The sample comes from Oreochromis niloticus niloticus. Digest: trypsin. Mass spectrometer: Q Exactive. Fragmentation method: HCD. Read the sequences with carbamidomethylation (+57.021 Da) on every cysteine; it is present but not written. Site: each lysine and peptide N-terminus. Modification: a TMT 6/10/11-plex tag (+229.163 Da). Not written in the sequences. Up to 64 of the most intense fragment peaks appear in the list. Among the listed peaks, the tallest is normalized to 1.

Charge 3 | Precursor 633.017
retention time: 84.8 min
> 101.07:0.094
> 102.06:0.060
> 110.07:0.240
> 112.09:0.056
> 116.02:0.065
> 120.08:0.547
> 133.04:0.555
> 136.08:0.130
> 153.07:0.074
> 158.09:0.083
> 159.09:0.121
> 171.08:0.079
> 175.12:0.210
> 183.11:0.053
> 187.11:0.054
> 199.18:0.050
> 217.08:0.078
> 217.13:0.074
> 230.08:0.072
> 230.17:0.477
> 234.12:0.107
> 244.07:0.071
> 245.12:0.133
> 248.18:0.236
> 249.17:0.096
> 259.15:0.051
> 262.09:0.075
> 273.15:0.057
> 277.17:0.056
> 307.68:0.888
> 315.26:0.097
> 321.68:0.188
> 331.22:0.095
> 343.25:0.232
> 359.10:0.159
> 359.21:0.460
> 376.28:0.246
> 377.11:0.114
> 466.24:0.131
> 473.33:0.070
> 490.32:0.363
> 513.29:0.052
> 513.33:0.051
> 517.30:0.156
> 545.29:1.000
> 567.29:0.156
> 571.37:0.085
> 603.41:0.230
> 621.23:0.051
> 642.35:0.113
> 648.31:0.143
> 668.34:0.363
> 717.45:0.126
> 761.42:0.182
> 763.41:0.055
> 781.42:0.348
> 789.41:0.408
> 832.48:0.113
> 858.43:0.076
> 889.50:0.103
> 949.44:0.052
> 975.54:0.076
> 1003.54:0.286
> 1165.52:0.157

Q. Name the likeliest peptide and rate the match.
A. IFLNDGNILTTGFSR, near certain

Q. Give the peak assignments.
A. 175.12 (y1 +R) | 466.24 (y4 +GFS) | 567.29 (y5 +T) | 668.34 (y6 +T) | 781.42 (y7 +L) | 343.25 (b1 +I) | 490.32 (b2 +F) | 603.41 (b3 +L) | 717.45 (b4 +N) | 832.48 (b5 +D) | 889.50 (b6 +G) | 1003.54 (b7 +N) | 158.09 (y1-NH3) | 245.12 (y2-NH3) | 763.41 (y7-H2O) | 315.26 (a1) | 975.54 (a7) | 112.09 (imm(R-NH3)) | 120.08 (imm(F)) | 230.17 (whole tag)

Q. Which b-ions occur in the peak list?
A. b1, b2, b3, b4, b5, b6 and b7.

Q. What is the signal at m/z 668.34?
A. The ion at m/z 668.34 is y6, corresponding to the last 6 residues (TTGFSR), charge 1+.

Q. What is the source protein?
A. Coronin (CORO1C, A0A669B2Y9), residues 226 to 240.